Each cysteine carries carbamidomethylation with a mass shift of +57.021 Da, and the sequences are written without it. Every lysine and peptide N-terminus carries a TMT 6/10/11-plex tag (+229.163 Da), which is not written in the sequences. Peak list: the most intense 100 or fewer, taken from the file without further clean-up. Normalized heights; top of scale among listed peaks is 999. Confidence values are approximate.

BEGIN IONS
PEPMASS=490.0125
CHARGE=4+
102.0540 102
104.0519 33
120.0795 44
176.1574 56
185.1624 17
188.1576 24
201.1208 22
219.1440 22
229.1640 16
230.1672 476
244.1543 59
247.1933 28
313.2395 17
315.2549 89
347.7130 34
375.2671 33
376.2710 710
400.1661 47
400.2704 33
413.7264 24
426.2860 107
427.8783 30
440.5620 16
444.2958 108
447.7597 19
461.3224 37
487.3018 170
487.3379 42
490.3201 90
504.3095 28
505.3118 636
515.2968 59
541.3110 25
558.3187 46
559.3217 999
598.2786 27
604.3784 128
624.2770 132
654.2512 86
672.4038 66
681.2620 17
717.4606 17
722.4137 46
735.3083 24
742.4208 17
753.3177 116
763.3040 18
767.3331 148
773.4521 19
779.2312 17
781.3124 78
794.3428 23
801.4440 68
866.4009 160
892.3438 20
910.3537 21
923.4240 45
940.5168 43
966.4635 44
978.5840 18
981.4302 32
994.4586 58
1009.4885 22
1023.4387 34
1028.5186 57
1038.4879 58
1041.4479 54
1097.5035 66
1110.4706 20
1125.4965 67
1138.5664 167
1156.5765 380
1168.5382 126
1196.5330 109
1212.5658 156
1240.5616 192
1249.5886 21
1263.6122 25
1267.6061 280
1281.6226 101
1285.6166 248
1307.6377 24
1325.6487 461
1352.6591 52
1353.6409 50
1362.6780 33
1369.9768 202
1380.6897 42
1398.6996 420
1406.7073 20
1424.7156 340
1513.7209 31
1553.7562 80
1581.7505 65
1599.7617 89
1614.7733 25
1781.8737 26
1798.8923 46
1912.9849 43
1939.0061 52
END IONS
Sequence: no confident match
Precursor neutral mass: 1956.021 Da

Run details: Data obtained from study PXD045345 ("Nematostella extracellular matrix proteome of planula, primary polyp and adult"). Sample organism: Nematostella vectensis. Experimental condition: material: decellularized mesoglea (extracellular matrix). The digestion used trypsin. The mass spectrometer used for acquisition was Q Exactive.